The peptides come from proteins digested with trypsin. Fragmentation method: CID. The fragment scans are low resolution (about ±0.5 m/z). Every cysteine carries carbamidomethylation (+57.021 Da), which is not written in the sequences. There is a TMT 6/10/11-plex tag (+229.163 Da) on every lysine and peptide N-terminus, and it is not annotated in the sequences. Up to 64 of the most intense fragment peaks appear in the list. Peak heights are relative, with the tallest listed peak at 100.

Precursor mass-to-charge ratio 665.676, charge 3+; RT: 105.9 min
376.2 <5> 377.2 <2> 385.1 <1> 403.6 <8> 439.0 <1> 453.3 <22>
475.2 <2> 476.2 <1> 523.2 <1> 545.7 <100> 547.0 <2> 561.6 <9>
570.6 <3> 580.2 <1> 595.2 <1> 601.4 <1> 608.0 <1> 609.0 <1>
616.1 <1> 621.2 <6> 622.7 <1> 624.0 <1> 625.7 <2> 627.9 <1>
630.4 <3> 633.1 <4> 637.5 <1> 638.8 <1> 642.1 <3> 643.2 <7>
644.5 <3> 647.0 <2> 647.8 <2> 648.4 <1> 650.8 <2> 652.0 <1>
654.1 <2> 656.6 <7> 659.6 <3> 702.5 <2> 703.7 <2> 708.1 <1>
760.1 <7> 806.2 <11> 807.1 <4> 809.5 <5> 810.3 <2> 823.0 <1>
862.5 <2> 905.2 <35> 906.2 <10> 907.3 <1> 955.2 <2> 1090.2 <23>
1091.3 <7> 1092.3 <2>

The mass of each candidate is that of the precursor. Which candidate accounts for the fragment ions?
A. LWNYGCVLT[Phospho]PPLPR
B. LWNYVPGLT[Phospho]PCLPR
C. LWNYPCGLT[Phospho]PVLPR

(B)

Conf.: near certain
Matched peaks:
ion	m/z
b5++	453.3
y9++	545.7
y5+	642.1
b3+	643.2
parent-H2O+++	659.6
b4+	806.2
b4+ isotope	807.1
b5+	905.2
b5+ isotope	906.2
y9+	1090.2